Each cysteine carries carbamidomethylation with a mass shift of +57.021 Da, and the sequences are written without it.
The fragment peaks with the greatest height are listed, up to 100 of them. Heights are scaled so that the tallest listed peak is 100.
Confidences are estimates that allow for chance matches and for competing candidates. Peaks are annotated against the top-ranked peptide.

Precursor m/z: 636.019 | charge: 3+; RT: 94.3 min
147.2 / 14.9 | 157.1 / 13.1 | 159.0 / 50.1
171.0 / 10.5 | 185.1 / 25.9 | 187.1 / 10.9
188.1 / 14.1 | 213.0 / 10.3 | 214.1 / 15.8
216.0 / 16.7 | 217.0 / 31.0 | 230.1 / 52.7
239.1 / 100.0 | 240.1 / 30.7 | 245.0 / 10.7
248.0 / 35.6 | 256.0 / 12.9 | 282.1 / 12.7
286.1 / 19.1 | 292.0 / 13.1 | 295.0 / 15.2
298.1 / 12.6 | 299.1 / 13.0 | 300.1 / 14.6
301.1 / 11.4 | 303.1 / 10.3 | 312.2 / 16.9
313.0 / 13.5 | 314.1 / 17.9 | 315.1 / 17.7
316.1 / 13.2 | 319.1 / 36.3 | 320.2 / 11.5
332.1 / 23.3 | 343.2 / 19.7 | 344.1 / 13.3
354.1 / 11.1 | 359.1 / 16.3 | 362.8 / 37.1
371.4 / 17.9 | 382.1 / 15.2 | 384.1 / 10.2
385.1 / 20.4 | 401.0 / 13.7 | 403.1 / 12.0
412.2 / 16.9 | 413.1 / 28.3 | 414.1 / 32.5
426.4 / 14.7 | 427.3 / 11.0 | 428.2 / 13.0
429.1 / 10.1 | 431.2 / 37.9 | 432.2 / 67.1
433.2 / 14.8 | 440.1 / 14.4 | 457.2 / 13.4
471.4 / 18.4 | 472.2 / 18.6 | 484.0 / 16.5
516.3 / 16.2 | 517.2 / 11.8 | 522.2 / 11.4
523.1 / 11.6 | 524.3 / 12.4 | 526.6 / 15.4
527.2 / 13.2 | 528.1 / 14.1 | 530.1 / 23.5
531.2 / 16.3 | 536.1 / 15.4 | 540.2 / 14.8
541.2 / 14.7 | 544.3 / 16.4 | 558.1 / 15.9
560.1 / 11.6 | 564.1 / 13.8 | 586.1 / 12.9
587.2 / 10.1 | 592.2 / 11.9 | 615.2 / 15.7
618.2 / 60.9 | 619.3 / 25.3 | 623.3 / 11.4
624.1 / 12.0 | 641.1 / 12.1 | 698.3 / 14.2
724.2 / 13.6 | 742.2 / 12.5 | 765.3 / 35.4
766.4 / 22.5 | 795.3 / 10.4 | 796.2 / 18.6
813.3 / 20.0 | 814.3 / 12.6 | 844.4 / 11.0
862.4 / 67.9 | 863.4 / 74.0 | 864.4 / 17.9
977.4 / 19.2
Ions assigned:
ion	m/z
y1	147.2
y2	248.0
y3	319.1
y4	432.2
y6	618.2
y7	765.3
y8	862.4
b2	159.0
b3	230.1
b4	343.2
b5	457.2
b6	558.1
y4 13C	433.2
y6 13C	619.3
y7 13C	766.4
Putative peptide: TGAINTTTAVNPFSVLATK
Assignment confidence: high
PTMs: none | Molecular formula: C84H140N22O28 | Calculated mass: 1905.0207 Da | Matched intensity: 26% | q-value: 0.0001 | Source protein: Putative major head protein (ORF122, F1D1E5) | Order taken from the database: T1-G2, T7-N11, S14-V15

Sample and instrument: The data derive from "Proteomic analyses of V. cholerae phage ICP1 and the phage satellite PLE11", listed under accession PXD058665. Organisms in this study: Vibrio cholerae O1 biovar El Tor str. N16961 and Vibrio phage ICP1_2006_E. Sample conditions: strain: ICP1_2006_Dha_E deltaCRISPR deltacas2-3; material: purified ICP1 virions; genotype: PLE-negative host; treatment: infection with ICP1_2006_Dha_E deltaCRISPR deltacas2-3 at MOI 2.5. enzyme=trypsin. The instrument in this experiment was Orbitrap Fusion Lumos; ions were fragmented by HCD. Fragment tolerance: 0.5 m/z.